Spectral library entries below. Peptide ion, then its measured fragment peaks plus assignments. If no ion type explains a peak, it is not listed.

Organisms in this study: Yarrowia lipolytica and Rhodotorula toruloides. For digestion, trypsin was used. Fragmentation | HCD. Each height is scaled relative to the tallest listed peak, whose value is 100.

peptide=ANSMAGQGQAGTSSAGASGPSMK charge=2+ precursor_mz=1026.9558
186.086 15 b2
255.107 14 b3-H2O
273.118 25 b3
386.150 13 b4-H2O
404.156 15 b4
458.170 8 b5-NH3
462.236 22 y4
475.196 16 b5
519.258 29 y5
606.289 39 y6
643.249 15 b7-NH3
660.277 15 b7
677.324 21 y7
717.299 9 b8
734.346 38 y8
781.349 9 y18-NH3++
789.855 8 y18++
805.384 20 y9
816.382 9 y19-H2O++
825.384 18 y19++
828.331 10 b9-NH3
845.362 10 b9
892.420 25 y10
899.376 10 b10-NH3
916.390 16 b10
979.448 43 y11
1017.946 35 precursor-H2O++
1080.498 18 y12
1119.517 11 y13-H2O
1137.518 100 y13
1208.554 88 y14
1336.614 17 y15
1393.632 92 y16
1521.683 9 y17
1578.707 59 y18
1649.757 19 y19
Estimated confidence: 99%

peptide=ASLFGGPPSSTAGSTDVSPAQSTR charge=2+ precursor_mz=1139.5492
175.118 3 y1
254.149 6 b3-H2O
276.166 2 y2
363.198 7 y3
491.256 3 y4
515.261 3 b6-H2O
659.346 26 y6
746.378 25 y7
824.892 2 y17++
845.446 11 y8
864.411 7 y18-H2O++
873.416 100 y18++
883.426 2 b10-H2O
901.928 15 y19++
930.439 12 y20++
960.471 6 y9
984.478 2 b11-H2O
1002.489 2 b11
1003.971 11 y21++
1060.512 4 y22++
1061.517 6 y10
1073.523 3 b12
1130.544 5 b13
1148.550 6 y11
1205.571 20 y12
1276.609 13 y13
1377.656 11 y14
1464.686 9 y15
1532.714 3 b17
1551.719 3 y16
1619.747 3 b18
1648.771 11 y17
1745.821 10 y18
1802.841 3 y19
1859.863 6 y20
Estimated confidence: 99%

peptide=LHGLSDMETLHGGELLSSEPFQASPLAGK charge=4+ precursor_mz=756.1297
147.112 7 y1
217.133 14 PF-CO internal
245.127 14 PF internal
251.149 23 b2
275.170 8 y3
373.186 19 PFQ internal
485.307 22 y5
499.766 7 y10-NH3++
572.341 23 y6
643.377 41 y7
739.340 51 b14++
754.401 11 y8-NH3
771.434 31 y8
795.882 100 b15++
852.424 55 b16++
886.934 25 b17-H2O++
895.940 26 b17++
918.503 21 y9
930.449 25 b18-H2O++
939.457 13 b18++
994.973 50 b19-H2O++
1003.978 65 b19++
1015.555 76 y10
Estimated confidence: 98%

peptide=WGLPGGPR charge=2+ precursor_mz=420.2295
112.086 1 imm. R-NH3
159.091 21 imm. W
175.118 6 y1
212.103 1 PGG internal
242.136 22 y5++
244.107 40 b2
255.142 2 y2-NH3
298.678 3 y6++
312.169 9 y3-NH3
329.192 2 y3
357.191 6 b3
386.214 9 y4
411.716 25 precursor-NH3++
466.240 6 y5-NH3
483.267 100 y5
596.351 9 y6
653.372 42 y7
Estimated confidence: 99%